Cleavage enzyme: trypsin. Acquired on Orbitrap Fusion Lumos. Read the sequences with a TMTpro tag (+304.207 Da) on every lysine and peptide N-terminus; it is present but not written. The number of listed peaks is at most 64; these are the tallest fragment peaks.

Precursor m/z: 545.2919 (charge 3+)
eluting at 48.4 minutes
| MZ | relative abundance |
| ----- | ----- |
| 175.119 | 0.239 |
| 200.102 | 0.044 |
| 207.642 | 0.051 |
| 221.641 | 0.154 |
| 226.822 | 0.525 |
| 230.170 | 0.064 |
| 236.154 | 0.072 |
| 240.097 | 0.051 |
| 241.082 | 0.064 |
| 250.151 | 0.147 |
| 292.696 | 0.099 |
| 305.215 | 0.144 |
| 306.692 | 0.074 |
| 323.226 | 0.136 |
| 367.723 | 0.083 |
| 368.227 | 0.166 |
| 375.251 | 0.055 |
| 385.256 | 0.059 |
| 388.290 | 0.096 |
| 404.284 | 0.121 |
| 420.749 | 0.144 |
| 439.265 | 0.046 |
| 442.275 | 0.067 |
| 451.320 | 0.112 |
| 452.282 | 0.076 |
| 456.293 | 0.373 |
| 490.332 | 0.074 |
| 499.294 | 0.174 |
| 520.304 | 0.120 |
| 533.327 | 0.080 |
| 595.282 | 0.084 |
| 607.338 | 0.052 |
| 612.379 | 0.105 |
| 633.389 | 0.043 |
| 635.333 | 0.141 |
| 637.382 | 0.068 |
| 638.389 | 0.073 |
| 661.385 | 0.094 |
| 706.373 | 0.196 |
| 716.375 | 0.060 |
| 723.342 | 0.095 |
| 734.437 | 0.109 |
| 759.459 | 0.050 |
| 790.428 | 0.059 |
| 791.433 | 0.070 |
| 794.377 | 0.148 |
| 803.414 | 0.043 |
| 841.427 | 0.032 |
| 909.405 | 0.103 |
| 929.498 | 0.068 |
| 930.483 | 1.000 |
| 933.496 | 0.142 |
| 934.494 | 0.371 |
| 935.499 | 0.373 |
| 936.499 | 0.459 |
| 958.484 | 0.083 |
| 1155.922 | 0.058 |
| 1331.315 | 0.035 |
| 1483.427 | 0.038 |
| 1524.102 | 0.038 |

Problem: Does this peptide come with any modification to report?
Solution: None to report.

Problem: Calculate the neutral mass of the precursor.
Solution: 1632.854 Da, found by subtracting 1.00728 from the m/z and multiplying the difference by 3.

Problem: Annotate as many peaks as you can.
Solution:
* 175.119 = y1
* 499.294 = b2
* 221.641 = b1^2+
* 794.377 = y6
* 250.151 = b2^2+
* 305.215 = intact tag
* 420.749 = b5^2+
* 612.379 = b3
* 909.405 = y7
* 723.342 = y5
* 595.282 = y4
* 306.692 = b3^2+
* 442.275 = b1

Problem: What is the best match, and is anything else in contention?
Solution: HGLLDAQEYQR
P(correct): 0.99
Other contenders: none
Looks chimeric with: VEQEYGKPGEK/4 at m/z 544.82, with y1 451.320, b2 533.327, y3 637.382, b3 661.385, y4 734.437, b4 790.428